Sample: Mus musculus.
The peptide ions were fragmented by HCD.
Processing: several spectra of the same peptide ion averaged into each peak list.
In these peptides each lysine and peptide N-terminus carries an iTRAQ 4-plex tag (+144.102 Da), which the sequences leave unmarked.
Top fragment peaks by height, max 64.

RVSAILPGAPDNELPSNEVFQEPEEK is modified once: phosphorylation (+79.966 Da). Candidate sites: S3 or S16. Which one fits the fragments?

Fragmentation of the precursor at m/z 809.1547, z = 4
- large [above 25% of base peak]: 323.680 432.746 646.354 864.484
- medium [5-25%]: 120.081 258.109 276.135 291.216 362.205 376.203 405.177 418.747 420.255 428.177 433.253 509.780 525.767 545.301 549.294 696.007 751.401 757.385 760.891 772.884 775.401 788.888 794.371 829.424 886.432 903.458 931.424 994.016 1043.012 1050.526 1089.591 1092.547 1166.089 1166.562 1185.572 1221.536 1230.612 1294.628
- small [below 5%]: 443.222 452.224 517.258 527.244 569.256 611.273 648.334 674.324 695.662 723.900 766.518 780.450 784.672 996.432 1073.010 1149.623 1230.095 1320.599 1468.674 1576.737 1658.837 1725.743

site: S3 | peptide: RVS(ph)AILPGAPDNELPSNEVFQEPEEK. The site that agrees with b6++ at 432.746, b6 at 864.484 and b9 at 1089.591 is S3 and not S16.

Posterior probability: 0.99
Peak assignments: [(120.081, "immonium F"), (258.109, "int(QE)"), (276.135, "int(FQ)"), (291.216, "y1"), (323.680, "y4++"), (376.203, "b5++"), (405.177, "int(FQE)"), (420.255, "y2"), (428.177, "int(PSNE)"), (432.746, "b6++"), (433.253, "b6++ M+1"), (443.222, "y6-H2O++"), (452.224, "y6++"), (509.780, "b8++"), (517.258, "y7-NH3++"), (525.767, "y7++"), (527.244, "int(PSNEV)"), (545.301, "b9++"), (549.294, "y3"), (569.256, "int(PDNEL)"), (646.354, "y4"), (674.324, "int(PSNEVF)"), (723.900, "b13-H3PO4++"), (751.401, "b5"), (757.385, "y5-H2O"), (766.518, "b6-H3PO4"), (772.884, "b13++"), (775.401, "y5"), (780.450, "b14-H3PO4++"), (784.672, "parent-H3PO4++++"), (788.888, "y12++"), (829.424, "b14++"), (864.484, "b6"), (886.432, "y6-NH3"), (903.458, "y6"), (994.016, "b18-H3PO4++"), (1043.012, "b18++"), (1050.526, "y7"), (1073.010, "y17++"), (1089.591, "b9"), (1092.547, "b19++"), (1166.089, "b20++"), (1185.572, "y20++"), (1230.095, "b21++"), (1230.612, "b21++ M+1"), (1294.628, "b22++"), (1576.737, "y12")]